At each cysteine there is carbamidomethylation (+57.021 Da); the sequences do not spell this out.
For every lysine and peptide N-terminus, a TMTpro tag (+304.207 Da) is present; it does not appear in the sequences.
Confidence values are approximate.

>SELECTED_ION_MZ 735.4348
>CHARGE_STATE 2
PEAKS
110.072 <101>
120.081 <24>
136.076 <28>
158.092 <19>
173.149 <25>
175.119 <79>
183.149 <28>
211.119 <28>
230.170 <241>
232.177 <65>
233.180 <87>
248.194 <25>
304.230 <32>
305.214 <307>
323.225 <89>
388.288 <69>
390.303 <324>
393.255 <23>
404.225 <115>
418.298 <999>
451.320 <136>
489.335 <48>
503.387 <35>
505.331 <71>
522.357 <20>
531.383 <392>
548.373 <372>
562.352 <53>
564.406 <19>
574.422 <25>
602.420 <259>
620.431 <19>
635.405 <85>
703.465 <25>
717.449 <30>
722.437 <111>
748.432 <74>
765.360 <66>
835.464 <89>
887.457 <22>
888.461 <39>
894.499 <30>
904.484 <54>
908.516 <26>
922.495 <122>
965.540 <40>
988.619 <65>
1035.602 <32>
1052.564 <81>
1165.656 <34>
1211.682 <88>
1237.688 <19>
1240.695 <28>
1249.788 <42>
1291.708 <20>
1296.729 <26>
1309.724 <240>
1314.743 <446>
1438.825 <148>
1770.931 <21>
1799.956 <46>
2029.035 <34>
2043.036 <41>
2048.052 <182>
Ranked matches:
  LSGWSSPK	0.99
Modifications: only the fixed ones | Formula: C55[13C]14H110N12[15N]4O18 | Theoretical neutral mass: 1468.8535 Da | Precursor mass error: +1.0 ppm | Explained intensity: 45% | Cleavages seen: 7 of 7 | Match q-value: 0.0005 | Protein: Aconitate hydratase, mitochondrial (ACO2, A0A9F2KV47) | Stretches of unproven order: none
Fragment annotation:
305.214,intact tag
390.303,a1
418.298,b1
451.320,y1
505.331,b2
548.373,y2
562.352,b3
635.405,y3
722.437,y4
748.432,b4
835.464,b5
894.499,a6
904.484,b6-H2O
908.516,y5
922.495,b6
965.540,y6
1052.564,y7

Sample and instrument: Sample origin: Python bivittatus. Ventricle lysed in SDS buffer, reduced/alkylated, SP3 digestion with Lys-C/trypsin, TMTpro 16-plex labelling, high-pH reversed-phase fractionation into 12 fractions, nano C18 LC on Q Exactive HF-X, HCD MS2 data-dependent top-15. The sample: material: heart ventricle tissue; mixed: pooled feeding timepoints (TMT multiplex). Digestion protease: trypsin. The instrument was Q Exactive HF-X. The software merged each recognised isotope cluster into one peak at charge 1.